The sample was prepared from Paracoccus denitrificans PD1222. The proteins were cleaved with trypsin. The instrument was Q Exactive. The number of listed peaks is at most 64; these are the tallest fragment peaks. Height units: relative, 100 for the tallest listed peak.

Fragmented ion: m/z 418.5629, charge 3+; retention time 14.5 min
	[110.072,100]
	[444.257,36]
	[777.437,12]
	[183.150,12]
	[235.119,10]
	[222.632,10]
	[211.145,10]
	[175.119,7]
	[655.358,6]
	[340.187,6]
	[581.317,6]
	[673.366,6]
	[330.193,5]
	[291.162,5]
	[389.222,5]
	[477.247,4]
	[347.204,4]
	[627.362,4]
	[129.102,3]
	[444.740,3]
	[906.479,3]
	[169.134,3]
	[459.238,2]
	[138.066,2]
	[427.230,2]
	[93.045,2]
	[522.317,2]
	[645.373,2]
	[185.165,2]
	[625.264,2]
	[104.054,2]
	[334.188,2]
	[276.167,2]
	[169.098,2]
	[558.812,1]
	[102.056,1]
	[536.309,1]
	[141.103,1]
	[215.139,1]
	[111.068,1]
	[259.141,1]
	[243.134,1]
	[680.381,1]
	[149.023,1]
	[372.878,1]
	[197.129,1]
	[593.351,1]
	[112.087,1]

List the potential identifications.
- HPLEPVHPATR, 99%

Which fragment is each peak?
110.072 -> H immonium; 444.257 -> y4; 777.437 -> y7; 183.150 -> int(PL-28); 235.119 -> b2; 222.632 -> y4^2+; 211.145 -> int(PL); 175.119 -> y1; 655.358 -> b6-18; 340.187 -> int(PLE); 581.317 -> y5; 673.366 -> b6; 330.193 -> b3-18; 291.162 -> y5^2+; 389.222 -> y7^2+; 477.247 -> b4; 347.204 -> y3; 444.740 -> y8-18^2+; 906.479 -> y8; 169.134 -> int(PV-28); 459.238 -> b4-18; 427.230 -> y4-17; 645.373 -> a6; 334.188 -> int(PVH); 276.167 -> y2; 169.098 -> int(PA); 558.812 -> y10^2+; 102.056 -> E immonium; 536.309 -> int(PLEPV); 141.103 -> int(PA-28); 215.139 -> int(LE-28); 259.141 -> y2-17; 243.134 -> int(LE); 680.381 -> y6; 372.878 -> y10^3+; 197.129 -> int(PV); 112.087 -> R-17 immonium